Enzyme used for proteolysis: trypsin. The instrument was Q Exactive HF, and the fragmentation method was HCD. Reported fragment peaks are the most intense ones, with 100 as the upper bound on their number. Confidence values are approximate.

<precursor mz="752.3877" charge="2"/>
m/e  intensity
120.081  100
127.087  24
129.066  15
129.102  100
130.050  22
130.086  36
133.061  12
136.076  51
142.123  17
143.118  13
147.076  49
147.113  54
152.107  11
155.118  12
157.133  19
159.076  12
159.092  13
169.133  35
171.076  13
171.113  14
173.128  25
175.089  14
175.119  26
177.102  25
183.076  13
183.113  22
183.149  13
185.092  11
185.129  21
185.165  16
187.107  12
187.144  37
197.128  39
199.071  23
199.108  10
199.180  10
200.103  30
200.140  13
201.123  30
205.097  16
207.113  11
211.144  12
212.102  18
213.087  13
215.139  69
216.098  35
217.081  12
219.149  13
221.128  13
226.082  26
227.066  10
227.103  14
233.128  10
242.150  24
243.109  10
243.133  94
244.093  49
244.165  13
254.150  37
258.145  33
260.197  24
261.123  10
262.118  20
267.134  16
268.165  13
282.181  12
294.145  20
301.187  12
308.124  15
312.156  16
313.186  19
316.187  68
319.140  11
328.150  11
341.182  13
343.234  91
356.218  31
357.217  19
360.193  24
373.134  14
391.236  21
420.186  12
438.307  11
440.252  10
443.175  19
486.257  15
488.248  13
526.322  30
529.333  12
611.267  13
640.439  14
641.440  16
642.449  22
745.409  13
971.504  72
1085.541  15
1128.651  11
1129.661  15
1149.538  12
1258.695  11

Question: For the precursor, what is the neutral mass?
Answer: The m/z less the proton mass (1.00728), all multiplied by 2, is 1502.761 Da.

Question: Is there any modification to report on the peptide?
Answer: No, nothing to report.

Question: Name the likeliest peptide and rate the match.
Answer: {"LTGFNPETDSVPVK": 0.99}

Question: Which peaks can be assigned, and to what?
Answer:
  147.113 y1 +K
  343.234 y3 +PV
  529.333 y5 +SV
  745.409 y7 +TD
  971.504 y9 +PE
  486.257 y9^2
  1085.541 y10 +N
  215.139 b2 +LT
  129.102 y1-H2O
  130.086 y1-NH3
  197.128 b2-H2O
  254.150 b3-H2O
  187.144 a2
  244.165 a3
  319.140 int. GFN
  328.150 int. PET
  420.186 int. TGFN
  443.175 int. PETD
  120.081 imm F

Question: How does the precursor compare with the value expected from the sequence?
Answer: We calculate m/z 752.3881, so the error is -0.5 ppm.

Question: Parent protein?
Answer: Isoleucine--tRNA ligase, mitochondrial (Iars2, Q8BIJ6), residues 737 to 750.

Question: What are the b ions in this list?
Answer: b2.

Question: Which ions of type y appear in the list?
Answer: y1, y3, y5, y7, y9 and y10.